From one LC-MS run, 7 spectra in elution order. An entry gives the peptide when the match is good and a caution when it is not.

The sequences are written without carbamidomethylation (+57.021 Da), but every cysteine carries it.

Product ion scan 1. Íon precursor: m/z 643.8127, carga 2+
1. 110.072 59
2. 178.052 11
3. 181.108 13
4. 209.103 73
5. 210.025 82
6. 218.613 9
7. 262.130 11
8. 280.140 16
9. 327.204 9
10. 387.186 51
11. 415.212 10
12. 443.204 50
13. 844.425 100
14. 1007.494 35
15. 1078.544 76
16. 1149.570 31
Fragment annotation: 844.425 y8 | 1007.494 y9 +Y | 1078.544 y10 +A | 1149.570 y11 +A | 209.103 b2 +HA | 280.140 b3 +A | 443.204 b4 +Y | 262.130 b3-H2O | 181.108 a2 | 415.212 a4 | 110.072 imm H
Best hit: HAAYPAQAQSSR
Probability: 90%
Modified residues: none | Chemical formula: C54H83N19O18 | Theoretical neutral mass: 1285.6163 Da | Error: -4.3 ppm | Organism: Homo sapiens | Residues the ladder does not order: P5-R12

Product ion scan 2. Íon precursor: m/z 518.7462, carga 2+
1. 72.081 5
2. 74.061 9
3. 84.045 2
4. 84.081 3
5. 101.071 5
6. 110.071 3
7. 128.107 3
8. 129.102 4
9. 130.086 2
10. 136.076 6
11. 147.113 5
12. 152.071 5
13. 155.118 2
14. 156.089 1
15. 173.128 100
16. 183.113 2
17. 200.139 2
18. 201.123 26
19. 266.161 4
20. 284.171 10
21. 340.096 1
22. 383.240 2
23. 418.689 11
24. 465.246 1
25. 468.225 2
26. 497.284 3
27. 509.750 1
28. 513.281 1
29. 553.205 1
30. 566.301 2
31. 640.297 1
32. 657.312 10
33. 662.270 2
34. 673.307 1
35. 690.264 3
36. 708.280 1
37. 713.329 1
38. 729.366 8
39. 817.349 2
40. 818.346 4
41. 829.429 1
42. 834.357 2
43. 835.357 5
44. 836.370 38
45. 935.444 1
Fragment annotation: -
Best hit: none found

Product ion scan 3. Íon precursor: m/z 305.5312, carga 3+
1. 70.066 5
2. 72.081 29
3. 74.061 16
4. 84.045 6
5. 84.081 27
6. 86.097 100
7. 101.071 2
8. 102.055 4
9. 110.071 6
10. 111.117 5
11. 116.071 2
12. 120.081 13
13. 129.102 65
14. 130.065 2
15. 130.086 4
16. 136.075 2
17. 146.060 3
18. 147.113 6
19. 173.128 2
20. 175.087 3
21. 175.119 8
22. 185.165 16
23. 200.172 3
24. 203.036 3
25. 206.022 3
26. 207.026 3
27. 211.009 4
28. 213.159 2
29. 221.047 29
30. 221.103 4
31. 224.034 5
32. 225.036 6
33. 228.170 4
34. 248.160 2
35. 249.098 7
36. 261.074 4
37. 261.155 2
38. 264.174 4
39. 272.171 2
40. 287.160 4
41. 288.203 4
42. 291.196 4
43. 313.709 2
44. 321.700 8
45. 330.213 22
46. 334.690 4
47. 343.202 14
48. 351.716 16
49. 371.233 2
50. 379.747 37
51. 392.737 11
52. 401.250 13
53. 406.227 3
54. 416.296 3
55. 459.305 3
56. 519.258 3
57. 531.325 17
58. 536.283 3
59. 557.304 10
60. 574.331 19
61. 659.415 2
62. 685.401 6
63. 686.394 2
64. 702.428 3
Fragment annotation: 175.119 y1 +R | 288.203 y2 +I | 459.305 y3 +K(+43.01) | 574.331 y4 +D | 702.428 y5 +K | 351.716 y5(2+) | 401.250 y6(2+) +V | 213.159 b2 +LV | 557.304 y4-NH3 | 685.401 y5-NH3 | 343.202 y5-NH3(2+) | 392.737 y6-NH3(2+) | 185.165 a2 | 228.170 internal VK | 72.081 imm V | 84.081 imm K-NH3 | 86.097 imm L/I
Best hit: LVKDK(+43.01)IR
Probability: 85%
Other candidates: anything else - 15%
Modified residues: carbamylation on K5 | Chemical formula: C40H75N13O11 | Theoretical neutral mass: 913.5709 Da | Error: +0.9 ppm | Residues the ladder does not order: none

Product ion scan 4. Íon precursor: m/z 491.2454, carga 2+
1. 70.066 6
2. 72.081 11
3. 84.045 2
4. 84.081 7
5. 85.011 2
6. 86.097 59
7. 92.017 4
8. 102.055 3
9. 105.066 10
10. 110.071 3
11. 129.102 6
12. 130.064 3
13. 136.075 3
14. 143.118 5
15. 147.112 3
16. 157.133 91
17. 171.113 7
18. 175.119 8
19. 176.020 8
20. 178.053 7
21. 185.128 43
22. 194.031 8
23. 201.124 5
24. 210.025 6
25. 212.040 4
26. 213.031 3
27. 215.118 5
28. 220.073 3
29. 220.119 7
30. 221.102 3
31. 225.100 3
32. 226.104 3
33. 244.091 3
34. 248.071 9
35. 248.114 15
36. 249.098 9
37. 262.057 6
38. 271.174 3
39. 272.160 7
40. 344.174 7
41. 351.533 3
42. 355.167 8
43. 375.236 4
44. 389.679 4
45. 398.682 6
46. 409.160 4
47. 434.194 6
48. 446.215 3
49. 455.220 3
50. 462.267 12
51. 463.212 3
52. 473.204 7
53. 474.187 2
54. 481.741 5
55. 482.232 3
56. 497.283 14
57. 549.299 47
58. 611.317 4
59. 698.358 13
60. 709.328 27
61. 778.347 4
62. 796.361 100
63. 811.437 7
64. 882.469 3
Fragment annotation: 175.119 y1 +R | 375.236 y3 +SL | 462.267 y4 +S | 549.299 y5 +S | 709.328 y6 +C | 355.167 y6(2+) | 796.361 y7 +S | 398.682 y7(2+) | 185.128 b2 +AL | 272.160 b3 +S | 271.174 y2-NH3 | 778.347 y7-H2O | 389.679 y7-H2O(2+) | 157.133 a2 | 481.741 p-H2O(2+) | 482.232 p-NH3(2+) | 201.124 internal LS | 220.073 internal SC-CO | 248.071 internal SC | 86.097 imm L/I
Best hit: ALSCSSSLR via the M+1 peak
Probability: 99%
Modified residues: only the fixed ones | Chemical formula: C38H69N13O15S | Theoretical neutral mass: 979.4757 Da | Organism: Homo sapiens | Residues the ladder does not order: A1-L2, S7-L8

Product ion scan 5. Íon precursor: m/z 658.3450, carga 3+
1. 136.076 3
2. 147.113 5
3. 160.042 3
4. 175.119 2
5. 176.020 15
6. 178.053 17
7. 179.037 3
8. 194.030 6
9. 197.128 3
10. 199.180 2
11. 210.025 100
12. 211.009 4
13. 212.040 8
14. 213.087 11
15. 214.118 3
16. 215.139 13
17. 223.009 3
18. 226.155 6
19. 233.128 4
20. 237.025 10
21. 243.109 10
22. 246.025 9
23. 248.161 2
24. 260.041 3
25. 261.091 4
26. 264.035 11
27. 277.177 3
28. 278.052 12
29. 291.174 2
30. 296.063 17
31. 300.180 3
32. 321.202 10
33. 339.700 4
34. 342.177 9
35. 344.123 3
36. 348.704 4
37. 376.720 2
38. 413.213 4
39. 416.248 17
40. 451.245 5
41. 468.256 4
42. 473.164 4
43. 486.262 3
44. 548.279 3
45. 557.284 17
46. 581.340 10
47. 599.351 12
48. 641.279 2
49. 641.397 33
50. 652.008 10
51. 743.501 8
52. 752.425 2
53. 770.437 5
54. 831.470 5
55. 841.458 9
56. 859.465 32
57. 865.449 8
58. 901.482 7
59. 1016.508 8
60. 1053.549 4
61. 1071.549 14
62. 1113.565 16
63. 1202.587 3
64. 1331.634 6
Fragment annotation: 147.113 y1 +K | 248.161 y2 +T | 416.248 y4 +PA | 641.397 y6 +PK | 321.202 y6(2+) | 770.437 y7 +E | 901.482 y8 +M | 451.245 y8(2+) | 1016.508 y9 +D | 1113.565 y10 +P | 557.284 y10(2+) | 865.449 y15(2+) | 486.262 b4 | 599.351 b5 +I | 300.180 b5(2+) | 348.704 b6(2+) +P | 859.465 b7 +Y | 1071.549 b9 +PD | 1202.587 b10 +M | 1331.634 b11 +E | 752.425 y7-H2O | 376.720 y7-H2O(2+) | 548.279 y10-H2O(2+) | 468.256 b4-H2O | 581.340 b5-H2O | 291.174 b5-H2O(2+) | 339.700 b6-H2O(2+) | 841.458 b7-H2O | 1053.549 b9-H2O | 215.139 a2 | 831.470 a7 | 652.008 p-H2O(3+) | 213.087 internal PD | 226.155 internal PK | 261.091 internal ME | 136.076 imm Y
Best hit: EISRIPYPDMEPKPATK via the M+1 peak
Probability: 99%
Modified residues: none | Chemical formula: C88H142N22O27S | Theoretical neutral mass: 1971.0135 Da | Organism: Homo sapiens | Residues the ladder does not order: E1-I2, S3-R4, P12-K13, P14-A15

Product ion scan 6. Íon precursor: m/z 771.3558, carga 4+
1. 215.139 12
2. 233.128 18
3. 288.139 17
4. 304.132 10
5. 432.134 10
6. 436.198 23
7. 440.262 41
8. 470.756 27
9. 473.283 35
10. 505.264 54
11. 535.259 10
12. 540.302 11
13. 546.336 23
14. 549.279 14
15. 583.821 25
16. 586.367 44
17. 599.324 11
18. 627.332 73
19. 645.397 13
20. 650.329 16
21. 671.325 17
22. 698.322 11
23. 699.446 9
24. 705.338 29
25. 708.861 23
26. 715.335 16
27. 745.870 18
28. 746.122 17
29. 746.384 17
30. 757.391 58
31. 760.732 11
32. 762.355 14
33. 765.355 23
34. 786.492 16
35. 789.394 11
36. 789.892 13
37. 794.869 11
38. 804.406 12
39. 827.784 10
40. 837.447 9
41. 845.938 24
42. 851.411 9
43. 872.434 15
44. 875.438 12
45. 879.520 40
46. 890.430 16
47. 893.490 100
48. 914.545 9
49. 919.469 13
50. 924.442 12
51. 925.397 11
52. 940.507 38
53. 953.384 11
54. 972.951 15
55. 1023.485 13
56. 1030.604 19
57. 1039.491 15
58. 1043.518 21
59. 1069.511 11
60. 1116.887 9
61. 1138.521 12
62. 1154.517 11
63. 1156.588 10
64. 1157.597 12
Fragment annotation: 546.336 y5 | 645.397 y6 +V | 879.520 y8 +PH | 440.262 y8(2+) | 540.302 y10(2+) +AE | 583.821 y11(2+) +S | 627.332 y12(2+) +S | 708.861 y13(2+) +Y | 757.391 y14(2+) +P | 505.264 y14(3+) | 872.434 y16(2+) +DD | 972.951 y19(2+) +GSG
Best hit: PMEVQEGYGFGSGDDPYSSAEPHVSGVKR
Probability: 90%
Modified residues: none | Chemical formula: C133H196N36O47S | Theoretical neutral mass: 3081.3774 Da | Error: +5.4 ppm | Organism: Homo sapiens | Residues the ladder does not order: P1-F10, G11-G13, A20-E21, P22-H23, S25-R29

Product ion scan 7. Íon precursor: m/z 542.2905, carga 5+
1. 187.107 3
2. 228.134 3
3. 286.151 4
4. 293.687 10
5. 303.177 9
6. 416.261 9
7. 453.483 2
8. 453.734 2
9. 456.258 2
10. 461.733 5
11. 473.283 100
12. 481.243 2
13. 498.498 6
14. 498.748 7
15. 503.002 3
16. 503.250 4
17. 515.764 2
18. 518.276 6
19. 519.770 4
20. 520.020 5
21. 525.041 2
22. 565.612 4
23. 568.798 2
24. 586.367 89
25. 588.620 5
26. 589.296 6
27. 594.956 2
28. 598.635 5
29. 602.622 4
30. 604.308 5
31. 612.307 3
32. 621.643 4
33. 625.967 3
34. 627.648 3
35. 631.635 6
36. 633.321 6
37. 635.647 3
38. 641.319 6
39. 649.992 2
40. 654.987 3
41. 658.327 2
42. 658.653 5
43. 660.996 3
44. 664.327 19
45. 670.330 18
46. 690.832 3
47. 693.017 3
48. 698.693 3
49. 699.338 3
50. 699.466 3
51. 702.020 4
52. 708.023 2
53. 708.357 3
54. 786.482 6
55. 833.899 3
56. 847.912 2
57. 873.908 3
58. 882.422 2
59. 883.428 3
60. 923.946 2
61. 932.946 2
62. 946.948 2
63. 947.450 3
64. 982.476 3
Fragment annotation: 303.177 y2 +QR | 416.261 y3 +L | 473.283 y4 +G | 586.367 y5 +I | 293.687 y5(2+) | 847.912 b14(2+) | 565.612 b14(3+) | 670.330 b16(3+) +WK | 708.023 b17(3+) +L | 286.151 y2-NH3 | 456.258 y4-NH3 | 708.357 b17(3+) iso1
Best hit: HWASSPLHIM(+15.99)DFQKWKLIGLQR
Probability: 30%
Other candidates: anything else - 70%

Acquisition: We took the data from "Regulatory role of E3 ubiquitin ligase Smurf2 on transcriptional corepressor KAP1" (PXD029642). The biological material was derived from Homo sapiens. The protease used was trypsin. Which instrument and fragmentation? Q Exactive and HCD.